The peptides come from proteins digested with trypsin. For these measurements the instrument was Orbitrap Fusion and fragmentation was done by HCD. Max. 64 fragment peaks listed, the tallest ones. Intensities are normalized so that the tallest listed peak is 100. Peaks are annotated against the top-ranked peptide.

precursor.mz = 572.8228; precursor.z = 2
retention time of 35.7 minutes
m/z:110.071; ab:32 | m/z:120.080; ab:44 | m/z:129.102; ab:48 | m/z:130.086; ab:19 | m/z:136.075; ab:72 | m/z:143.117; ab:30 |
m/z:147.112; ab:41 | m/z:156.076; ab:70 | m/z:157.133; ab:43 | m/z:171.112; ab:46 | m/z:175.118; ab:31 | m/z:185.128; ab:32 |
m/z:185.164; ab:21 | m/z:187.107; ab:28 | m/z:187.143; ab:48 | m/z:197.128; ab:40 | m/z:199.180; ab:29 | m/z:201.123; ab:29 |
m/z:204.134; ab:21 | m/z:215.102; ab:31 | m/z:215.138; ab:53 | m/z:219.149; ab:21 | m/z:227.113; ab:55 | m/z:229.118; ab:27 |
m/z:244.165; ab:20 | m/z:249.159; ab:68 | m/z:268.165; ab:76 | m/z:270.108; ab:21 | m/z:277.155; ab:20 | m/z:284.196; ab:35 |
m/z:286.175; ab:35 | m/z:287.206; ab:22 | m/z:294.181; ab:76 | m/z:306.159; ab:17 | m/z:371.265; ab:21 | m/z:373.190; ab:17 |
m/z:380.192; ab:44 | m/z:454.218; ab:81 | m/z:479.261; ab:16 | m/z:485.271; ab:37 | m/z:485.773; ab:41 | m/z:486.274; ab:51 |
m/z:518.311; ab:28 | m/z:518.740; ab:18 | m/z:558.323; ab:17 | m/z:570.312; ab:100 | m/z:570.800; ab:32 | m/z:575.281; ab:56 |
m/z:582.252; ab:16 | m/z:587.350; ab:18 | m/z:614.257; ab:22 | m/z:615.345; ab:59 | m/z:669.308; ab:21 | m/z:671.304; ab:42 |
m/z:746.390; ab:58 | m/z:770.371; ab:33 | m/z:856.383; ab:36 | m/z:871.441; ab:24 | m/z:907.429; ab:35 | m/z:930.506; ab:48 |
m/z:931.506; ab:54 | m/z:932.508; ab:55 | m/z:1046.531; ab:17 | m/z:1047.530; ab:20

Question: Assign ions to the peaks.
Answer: 129.102 y1-H2O, 130.086 y1-NH3, 147.112 y1, 187.107 y2-NH3, 187.143 a2, 197.128 b2-H2O, 204.134 y2, 215.138 b2, 268.165 b3-H2O, 286.175 b3, 373.190 int. AIMG, 558.323 y6, 615.345 y7, 746.390 y8, 930.506 y10, 931.506 y10 M+1, 932.508 y10 M+2

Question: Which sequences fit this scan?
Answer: ITAIMGPSGIGK (99%)

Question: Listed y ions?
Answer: y1, y2, y6, y7, y8 and y10.